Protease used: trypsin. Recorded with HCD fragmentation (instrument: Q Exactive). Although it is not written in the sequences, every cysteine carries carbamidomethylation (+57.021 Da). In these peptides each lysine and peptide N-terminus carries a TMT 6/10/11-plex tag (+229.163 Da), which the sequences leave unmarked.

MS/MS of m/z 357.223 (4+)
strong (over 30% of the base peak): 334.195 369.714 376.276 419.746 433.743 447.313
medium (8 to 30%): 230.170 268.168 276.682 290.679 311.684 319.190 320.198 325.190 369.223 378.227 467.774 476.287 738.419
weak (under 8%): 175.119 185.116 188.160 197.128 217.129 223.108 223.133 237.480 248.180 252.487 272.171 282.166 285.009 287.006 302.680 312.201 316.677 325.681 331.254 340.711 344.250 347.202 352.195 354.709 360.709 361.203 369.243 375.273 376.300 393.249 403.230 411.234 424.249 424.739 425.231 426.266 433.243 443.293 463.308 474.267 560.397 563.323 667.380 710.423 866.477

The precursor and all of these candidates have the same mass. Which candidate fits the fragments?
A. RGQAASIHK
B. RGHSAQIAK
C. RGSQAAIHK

Which one? B, RGHSAQIAK. b and y ions with a match: 2 for A, 12 for B and 2 for C.

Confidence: 0.99
Fragment assignments: b4+++ = 223.133; tag ion = 230.170; b3-NH3++ = 282.166; b3++ = 290.679; b4-H2O++ = 325.190; b4-NH3++ = 325.681; b4++ = 334.195; b5-H2O++ = 360.709; b5-NH3++ = 361.203; b5++ = 369.714; y1 = 376.276; b6-H2O++ = 424.739; b6-NH3++ = 425.231; b2-NH3 = 426.266; b6++ = 433.743; b2 = 443.293; y2 = 447.313; y3 = 560.397; b3-NH3 = 563.323; b4 = 667.380; a5 = 710.423; b5 = 738.419; b6 = 866.477